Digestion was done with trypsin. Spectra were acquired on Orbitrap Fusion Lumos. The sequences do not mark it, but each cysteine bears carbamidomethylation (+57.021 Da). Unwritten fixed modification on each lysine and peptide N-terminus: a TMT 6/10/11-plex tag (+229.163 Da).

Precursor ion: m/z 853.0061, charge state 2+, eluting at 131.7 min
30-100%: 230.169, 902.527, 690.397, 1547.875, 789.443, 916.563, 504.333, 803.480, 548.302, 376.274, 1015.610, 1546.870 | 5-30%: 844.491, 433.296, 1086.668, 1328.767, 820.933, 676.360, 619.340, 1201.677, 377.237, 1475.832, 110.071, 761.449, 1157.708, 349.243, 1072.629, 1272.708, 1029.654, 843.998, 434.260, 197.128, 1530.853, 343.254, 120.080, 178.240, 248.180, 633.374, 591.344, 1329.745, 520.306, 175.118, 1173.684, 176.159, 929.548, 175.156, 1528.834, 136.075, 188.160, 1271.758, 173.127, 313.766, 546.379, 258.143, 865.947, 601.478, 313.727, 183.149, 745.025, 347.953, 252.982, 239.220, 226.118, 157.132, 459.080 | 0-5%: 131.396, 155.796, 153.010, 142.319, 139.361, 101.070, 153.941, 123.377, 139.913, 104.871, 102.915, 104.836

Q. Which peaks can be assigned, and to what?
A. 376.274 (y1 +K) | 433.296 (y2 +G) | 504.333 (y3 +A) | 633.374 (y4 +E) | 690.397 (y5 +G) | 803.480 (y6 +L) | 916.563 (y7 +L) | 1029.654 (y8 +L) | 1086.668 (y9 +G) | 1157.708 (y10 +A) | 1271.758 (y11 +N) | 1328.767 (y12 +G) | 377.237 (b1 +F) | 434.260 (b2 +G) | 548.302 (b3 +N) | 619.340 (b4 +A) | 676.360 (b5 +G) | 789.443 (b6 +L) | 902.527 (b7 +L) | 1015.610 (b8 +L) | 1072.629 (b9 +G) | 1201.677 (b10 +E) | 1272.708 (b11 +A) | 349.243 (a1) | 520.306 (a3) | 591.344 (a4) | 761.449 (a6) | 1173.684 (a10) | 843.998 (parent-H2O++) | 844.491 (parent-NH3++) | 120.080 (immonium F) | 230.169 (tag ion)

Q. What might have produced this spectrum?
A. FGNAGLLLGEAGK [99%]

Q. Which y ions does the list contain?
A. y1, y2, y3, y4, y5, y6, y7, y8, y9, y10, y11 and y12.